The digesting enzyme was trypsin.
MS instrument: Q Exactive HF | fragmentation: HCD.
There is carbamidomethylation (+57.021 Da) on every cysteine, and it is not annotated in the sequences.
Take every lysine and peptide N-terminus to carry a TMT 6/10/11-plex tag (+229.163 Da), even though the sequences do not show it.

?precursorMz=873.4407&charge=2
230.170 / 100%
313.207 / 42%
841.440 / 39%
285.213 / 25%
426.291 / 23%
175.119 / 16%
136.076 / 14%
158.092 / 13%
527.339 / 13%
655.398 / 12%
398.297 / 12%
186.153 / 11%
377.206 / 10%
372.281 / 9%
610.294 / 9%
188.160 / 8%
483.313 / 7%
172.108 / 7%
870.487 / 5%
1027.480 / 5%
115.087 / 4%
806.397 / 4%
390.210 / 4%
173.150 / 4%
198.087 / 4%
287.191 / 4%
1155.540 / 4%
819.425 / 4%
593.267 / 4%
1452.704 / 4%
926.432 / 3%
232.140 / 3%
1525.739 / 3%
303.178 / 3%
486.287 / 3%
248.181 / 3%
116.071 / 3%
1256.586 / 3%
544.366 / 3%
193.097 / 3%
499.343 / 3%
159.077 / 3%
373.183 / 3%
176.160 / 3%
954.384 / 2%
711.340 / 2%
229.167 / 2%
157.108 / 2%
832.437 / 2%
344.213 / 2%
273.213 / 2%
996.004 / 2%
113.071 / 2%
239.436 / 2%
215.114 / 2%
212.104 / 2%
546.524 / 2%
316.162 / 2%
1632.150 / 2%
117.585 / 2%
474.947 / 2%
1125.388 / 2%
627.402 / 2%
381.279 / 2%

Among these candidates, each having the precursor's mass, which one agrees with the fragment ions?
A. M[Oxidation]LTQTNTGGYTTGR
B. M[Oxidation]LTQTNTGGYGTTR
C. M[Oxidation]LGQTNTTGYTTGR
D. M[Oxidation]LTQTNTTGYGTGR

Candidate D.

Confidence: 0.99
Explained peaks: 230.170 = intact tag, 841.440 = precursor-CH4SO++, 426.291 = b2-CH4SO, 175.119 = y1, 136.076 = immonium Y, 158.092 = y1-NH3, 527.339 = b3-CH4SO, 655.398 = b4-CH4SO, 377.206 = b1, 610.294 = y6, 870.487 = b6-CH4SO, 1027.480 = y10, 390.210 = y4, 1155.540 = y11, 593.267 = y6-NH3, 926.432 = y9, 232.140 = y2, 1256.586 = y12, 373.183 = y4-NH3, 711.340 = y7, 157.108 = y1-H2O, 215.114 = y2-NH3, 316.162 = y3-NH3